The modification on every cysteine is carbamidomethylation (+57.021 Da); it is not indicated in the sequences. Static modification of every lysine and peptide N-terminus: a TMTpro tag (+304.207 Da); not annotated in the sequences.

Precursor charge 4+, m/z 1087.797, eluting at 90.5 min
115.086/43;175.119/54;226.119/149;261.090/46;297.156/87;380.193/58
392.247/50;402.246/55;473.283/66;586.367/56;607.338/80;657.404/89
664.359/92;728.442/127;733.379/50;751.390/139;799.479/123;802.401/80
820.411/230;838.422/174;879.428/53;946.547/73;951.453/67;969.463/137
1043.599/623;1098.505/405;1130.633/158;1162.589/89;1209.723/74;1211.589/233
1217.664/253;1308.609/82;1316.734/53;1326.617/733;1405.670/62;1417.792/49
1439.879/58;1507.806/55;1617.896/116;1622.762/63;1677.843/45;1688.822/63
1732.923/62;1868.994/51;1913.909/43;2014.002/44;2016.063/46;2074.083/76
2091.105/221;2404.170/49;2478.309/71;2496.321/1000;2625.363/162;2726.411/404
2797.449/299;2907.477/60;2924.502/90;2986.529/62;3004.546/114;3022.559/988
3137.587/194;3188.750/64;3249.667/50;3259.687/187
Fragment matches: 2496.321 (y25), 3022.559 (y30), 1326.617 (b10), 1043.599 (y11), 1098.505 (b8), 2726.411 (y27), 2797.449 (y28), 1217.664 (y13), 1211.589 (b9), 820.411 (b6-H2O), 3137.587 (y31), 838.422 (b6), 2625.363 (y26), 1130.633 (y12), 226.119 (int. PQ), 751.390 (b5), 969.463 (b7), 728.442 (y8), 799.479 (y9), 1617.896 (y17), 3004.546 (y30-H2O), 664.359 (b4), 657.404 (y7), 297.156 (int. PQA), 607.338 (b3), 946.547 (y10), 2478.309 (y25-H2O), 951.453 (b7-H2O), 473.283 (y5), 1622.762 (b13), 1732.923 (y18), 1405.670 (b11-H2O), 2907.477 (y29-H2O), 586.367 (y6), 402.246 (y4), 175.119 (y1), 1316.734 (y14), 733.379 (b5-H2O), 392.247 (b1), 1417.792 (y15), 2404.170 (b20), 261.090 (int. ME)
What it could be:
  SSQGSSMEIDPQATEPGQLRPDDSLTVSSPFAAAIAGAVR | 0.99
Theoretical neutral mass: 4347.1613 Da
Intensity explained: 83%
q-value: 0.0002
Neutral mass: 4347.159 Da
Residues the ladder does not order: S2-Q3, P11-Q12, P16-R20, P21-D22, S24-L25, G37-V39

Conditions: The sample originates from Rattus norvegicus. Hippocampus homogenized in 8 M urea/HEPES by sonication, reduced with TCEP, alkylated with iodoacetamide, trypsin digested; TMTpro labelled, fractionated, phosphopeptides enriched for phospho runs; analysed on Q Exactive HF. Recorded for this sample: material: hippocampus; time: aged (70 weeks old at start); tmt mix: ethanol gavage and water gavage rats; fraction: 22. Proteins were digested with trypsin. For these measurements the instrument was Q Exactive HF.